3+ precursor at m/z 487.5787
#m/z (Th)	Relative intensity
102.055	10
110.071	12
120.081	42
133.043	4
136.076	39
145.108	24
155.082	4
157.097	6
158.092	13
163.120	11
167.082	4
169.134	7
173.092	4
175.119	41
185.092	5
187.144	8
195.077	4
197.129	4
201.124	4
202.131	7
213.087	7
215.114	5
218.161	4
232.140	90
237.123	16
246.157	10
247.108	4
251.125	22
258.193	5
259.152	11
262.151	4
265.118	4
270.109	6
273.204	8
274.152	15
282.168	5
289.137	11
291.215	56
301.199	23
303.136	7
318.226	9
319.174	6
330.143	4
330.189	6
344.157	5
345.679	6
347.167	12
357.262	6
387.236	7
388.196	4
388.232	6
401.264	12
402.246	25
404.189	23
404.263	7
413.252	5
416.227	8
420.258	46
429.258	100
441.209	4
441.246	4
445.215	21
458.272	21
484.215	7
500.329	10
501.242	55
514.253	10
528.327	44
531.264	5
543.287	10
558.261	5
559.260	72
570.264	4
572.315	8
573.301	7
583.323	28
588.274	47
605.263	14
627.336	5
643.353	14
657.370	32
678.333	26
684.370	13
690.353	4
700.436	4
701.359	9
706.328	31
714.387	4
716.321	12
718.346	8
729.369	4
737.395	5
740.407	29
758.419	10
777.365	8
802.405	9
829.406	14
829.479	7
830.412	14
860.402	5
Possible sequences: {"[iTRAQ4plex]-NADGGFATYEK[iTRAQ4plex]": "very high, 99%"}
Mods: an iTRAQ 4-plex tag on the N-terminus and an iTRAQ 4-plex tag on K11; Elemental formula: C59[13C]6H97N15[15N]2O21; Monoisotopic mass: 1459.7187 Da; Mass error: -3.0 ppm; Intensity explained: 32%; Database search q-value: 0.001; Organism: Mus musculus; Neutral mass: 1459.714 Da; Order not fixed by the main ion series: none
Fragment matches: 102.055: imm(E) | 120.081: imm(F) | 136.076: imm(Y) | 145.108: cleaved tag | 259.152: b1 | 273.204: y1-18 | 291.215: y1 | 330.189: b2 | 402.246: y2-18 | 420.258: y2 | 445.215: b3 | 531.264: a5 | 559.260: b5 | 583.323: y3 | 678.333: a6 | 684.370: y4 | 706.328: b6 | 737.395: y5-18 | 777.365: b7 | 860.402: b8-18

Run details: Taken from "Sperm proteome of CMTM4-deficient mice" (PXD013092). Origin (species): Mus musculus. For digestion, trypsin was used. The peptides were measured on Q Exactive.